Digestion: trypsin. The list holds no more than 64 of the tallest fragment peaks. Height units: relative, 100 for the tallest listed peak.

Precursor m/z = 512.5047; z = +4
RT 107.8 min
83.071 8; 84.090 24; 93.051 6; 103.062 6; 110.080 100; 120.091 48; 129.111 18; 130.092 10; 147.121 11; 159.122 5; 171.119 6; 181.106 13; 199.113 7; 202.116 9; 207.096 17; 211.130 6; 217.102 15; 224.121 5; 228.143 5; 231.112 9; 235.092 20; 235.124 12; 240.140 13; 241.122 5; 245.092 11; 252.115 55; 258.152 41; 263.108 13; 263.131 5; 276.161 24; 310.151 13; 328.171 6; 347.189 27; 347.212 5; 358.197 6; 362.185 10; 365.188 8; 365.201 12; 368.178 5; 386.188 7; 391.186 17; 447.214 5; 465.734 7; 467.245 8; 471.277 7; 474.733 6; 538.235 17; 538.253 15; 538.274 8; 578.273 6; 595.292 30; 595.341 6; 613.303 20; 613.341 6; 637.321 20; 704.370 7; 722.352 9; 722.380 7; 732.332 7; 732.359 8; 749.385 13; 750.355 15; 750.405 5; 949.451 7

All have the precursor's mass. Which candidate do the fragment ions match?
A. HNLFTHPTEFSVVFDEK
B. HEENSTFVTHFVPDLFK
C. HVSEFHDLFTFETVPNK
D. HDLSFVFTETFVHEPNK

Chosen: A (HNLFTHPTEFSVVFDEK). How many b and y ions match? 9 for A, 1 for B, 2 for C and 3 for D.

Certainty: confident, 99%
Annotation: 252.115 -> b2 | 258.152 -> y2-H2O | 595.292 -> b5-H2O | 347.189 -> b3-H2O | 276.161 -> y2 | 613.303 -> b5 | 235.092 -> b2-NH3 | 637.321 -> y5 | 391.186 -> y3 | 750.355 -> b6 | 538.253 -> y4 | 310.151 -> y5-H2O++ | 365.188 -> b3 | 732.359 -> b6-H2O | 722.380 -> a6 | 386.188 -> int FTH | 465.734 -> b8-H2O++ | 474.733 -> b8++ | 368.178 -> int FTH-H2O | 224.121 -> a2